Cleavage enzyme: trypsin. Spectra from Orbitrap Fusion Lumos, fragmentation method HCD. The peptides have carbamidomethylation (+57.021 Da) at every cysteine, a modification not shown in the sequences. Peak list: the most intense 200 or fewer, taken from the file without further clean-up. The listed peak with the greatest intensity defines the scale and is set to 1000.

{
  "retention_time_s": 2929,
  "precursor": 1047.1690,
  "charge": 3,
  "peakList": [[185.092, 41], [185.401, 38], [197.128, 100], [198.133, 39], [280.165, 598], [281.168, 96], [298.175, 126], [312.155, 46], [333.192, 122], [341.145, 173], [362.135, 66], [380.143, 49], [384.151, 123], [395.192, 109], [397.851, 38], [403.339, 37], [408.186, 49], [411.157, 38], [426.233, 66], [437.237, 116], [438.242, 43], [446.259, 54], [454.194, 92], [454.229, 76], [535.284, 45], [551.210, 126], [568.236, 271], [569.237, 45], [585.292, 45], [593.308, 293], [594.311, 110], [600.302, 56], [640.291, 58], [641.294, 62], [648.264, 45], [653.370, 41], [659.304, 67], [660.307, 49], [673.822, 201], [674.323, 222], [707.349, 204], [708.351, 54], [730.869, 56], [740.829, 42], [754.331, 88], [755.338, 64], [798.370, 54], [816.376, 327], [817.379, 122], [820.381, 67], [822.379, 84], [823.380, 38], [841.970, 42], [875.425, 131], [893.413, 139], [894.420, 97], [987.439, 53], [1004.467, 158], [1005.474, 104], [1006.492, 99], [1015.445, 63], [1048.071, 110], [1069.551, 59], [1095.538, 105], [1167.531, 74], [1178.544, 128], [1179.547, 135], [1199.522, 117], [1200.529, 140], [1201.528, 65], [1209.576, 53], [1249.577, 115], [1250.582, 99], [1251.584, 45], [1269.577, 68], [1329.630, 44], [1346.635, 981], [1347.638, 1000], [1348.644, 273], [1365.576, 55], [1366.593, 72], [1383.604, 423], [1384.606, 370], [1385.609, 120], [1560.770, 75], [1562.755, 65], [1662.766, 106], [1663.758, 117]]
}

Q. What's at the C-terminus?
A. K, lysine.

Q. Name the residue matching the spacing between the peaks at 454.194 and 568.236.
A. That is a gap of 114.042, so it matches asparagine (N) (residue mass 114.043).

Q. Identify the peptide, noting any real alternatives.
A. PSPGDNPPLEYTDPVTIPAGDIADNPYWK
Match confidence: almost certain

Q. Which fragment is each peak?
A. y2 (333.192), y4 (593.308), y5 (707.349), y6 (822.379), y7 (893.413), y8 (1006.492), y10 (1178.544), y11 (1249.577), y12 (1346.635), y12²⁺ (673.822), y14 (1560.770), b2 (185.092), b5 (454.194), b6 (568.236), b9 (875.425), b10 (1004.467), b11 (1167.531), b13 (1383.604), b6-NH3 (551.210), b7-NH3 (648.264), b10-NH3 (987.439), b16-H2O (1662.766), int. PV (197.128), int. PVT-H2O (280.165), int. PVT (298.175), int. DPV (312.155), int. PAGD (341.145), int. YTD-H2O (362.135), int. YTD (380.143), int. PGDN (384.151), int. PPLE (437.237), int. PAGDI (454.229), int. PPLEY (600.302), int. PVT-H2O+i (281.168), int. PPLE+i (438.242), b6+i (569.237), y4+i (594.311), y12²⁺+i (674.323), y5+i (708.351), y6+i (823.380), y7+i (894.420), b10+i (1005.474), y10+i (1179.547), y11+i (1250.582), y11+2i (1251.584), y12+i (1347.638), y12+2i (1348.644), b13+i (1384.606), b13+2i (1385.609), b16-H2O+i (1663.758)

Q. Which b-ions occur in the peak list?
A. b2, b5, b6, b9, b10, b11 and b13.

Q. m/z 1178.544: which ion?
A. m/z 1178.544 = y10; the last 10 residues (GDIADNPYWK), charge 1+.

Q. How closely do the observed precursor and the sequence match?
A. m/z calculated: 1047.1680. Resulting error: +0.9 ppm.